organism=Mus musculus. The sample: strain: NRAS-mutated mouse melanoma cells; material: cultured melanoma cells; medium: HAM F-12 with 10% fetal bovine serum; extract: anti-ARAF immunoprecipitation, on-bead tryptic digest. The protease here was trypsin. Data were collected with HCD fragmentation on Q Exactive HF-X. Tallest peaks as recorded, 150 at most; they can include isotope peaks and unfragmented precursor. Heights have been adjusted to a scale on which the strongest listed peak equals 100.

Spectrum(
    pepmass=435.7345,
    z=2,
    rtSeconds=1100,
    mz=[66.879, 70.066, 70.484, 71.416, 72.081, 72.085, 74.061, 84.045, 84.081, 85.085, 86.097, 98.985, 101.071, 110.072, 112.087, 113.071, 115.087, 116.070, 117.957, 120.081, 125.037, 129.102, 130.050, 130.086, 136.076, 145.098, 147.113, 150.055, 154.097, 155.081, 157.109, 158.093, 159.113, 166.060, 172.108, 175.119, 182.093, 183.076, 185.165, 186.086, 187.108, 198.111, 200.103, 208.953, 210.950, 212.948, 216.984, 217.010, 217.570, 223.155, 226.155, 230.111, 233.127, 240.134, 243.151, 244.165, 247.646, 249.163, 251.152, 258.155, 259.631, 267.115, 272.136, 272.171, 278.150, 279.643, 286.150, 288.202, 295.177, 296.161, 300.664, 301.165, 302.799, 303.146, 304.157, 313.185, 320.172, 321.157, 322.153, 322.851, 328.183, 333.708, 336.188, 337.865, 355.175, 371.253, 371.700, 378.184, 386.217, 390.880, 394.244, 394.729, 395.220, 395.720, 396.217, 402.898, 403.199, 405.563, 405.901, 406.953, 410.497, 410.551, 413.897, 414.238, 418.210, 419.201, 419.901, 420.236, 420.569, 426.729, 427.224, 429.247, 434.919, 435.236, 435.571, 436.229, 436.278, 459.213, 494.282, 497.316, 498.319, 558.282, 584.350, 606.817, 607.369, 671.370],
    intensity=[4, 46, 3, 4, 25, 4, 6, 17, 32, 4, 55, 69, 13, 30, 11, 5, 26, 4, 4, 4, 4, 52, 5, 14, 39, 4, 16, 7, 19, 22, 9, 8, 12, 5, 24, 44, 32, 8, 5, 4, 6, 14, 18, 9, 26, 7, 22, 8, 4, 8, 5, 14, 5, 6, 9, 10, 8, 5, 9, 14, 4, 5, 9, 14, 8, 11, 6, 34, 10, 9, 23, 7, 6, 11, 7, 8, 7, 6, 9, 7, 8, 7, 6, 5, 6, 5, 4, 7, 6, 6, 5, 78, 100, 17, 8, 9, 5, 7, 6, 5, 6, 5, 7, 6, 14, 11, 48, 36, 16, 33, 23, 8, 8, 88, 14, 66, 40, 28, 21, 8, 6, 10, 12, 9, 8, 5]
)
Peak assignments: 175.119 [y1], 322.153 [y2], 459.213 [y3], 558.282 [y4], 279.643 [y4^2], 671.370 [y5], 336.188 [y5^2], 371.700 [y6^2], 200.103 [b2], 313.185 [b3], 157.109 [y1-H2O], 158.093 [y1-NH3], 258.155 [y2-CH4SO], 494.282 [y4-CH4SO], 247.646 [y4-CH4SO^2], 607.369 [y5-CH4SO], 182.093 [b2-H2O], 183.076 [b2-NH3], 295.177 [b3-H2O], 296.161 [b3-NH3], 394.244 [b4-H2O], 101.071 [a1], 172.108 [a2], 426.729 [prec-H2O^2], 427.224 [prec-NH3^2], 72.081 [Imm-V], 84.045 [Imm-Q-NH3], 86.097 [Imm-L/I], 110.072 [Imm-H], 112.087 [Imm-R-NH3]
Match: QALVHM[Oxidation]R 99%
Matched intensity: 26%
Bonds covered: 6 of 6
Taxon: Mus musculus
Neutral mass: 869.454 Da
Order not fixed by the main ion series: none